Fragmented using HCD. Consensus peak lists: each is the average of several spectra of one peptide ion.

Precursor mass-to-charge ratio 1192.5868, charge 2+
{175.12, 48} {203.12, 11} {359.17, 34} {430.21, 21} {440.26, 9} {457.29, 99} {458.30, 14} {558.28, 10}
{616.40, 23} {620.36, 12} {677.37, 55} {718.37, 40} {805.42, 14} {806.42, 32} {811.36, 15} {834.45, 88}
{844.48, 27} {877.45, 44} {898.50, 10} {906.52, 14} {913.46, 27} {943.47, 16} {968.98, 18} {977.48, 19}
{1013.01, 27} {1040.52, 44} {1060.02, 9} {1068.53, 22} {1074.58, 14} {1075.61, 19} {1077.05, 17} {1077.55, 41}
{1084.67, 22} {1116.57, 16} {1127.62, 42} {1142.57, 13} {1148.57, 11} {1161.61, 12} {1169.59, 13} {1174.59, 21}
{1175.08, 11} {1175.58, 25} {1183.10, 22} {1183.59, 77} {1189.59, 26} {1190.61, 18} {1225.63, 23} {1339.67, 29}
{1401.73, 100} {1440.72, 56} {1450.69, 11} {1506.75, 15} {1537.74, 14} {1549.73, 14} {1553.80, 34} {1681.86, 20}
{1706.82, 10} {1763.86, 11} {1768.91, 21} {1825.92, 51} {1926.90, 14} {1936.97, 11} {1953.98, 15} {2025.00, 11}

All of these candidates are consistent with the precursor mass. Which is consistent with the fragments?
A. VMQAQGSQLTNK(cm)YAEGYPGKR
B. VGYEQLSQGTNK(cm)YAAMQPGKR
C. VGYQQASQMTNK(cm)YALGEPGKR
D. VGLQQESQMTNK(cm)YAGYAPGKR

Final answer: A, VMQAQGSQLTNK(cm)YAEGYPGKR. b and y ions with a match: 12 for A, 4 for B, 6 for C and 4 for D.

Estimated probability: 99%
Matched peaks: 175.12 = y1, 457.29 = y4, 620.36 = y5, 677.37 = y6, 806.42 = y7, 877.45 = y8, 1040.52 = y9, 1077.55 = y19++, 359.17 = b3, 430.21 = b4, 558.28 = b5, 943.47 = b9, 440.26 = y4-NH3, 1537.74 = y13-NH3, 1936.97 = y17-H2O, 968.98 = y17-H2O++, 1068.53 = y19-H2O++, 203.12 = a2, 1183.59 = p-H2O++, 458.30 = y4 isotope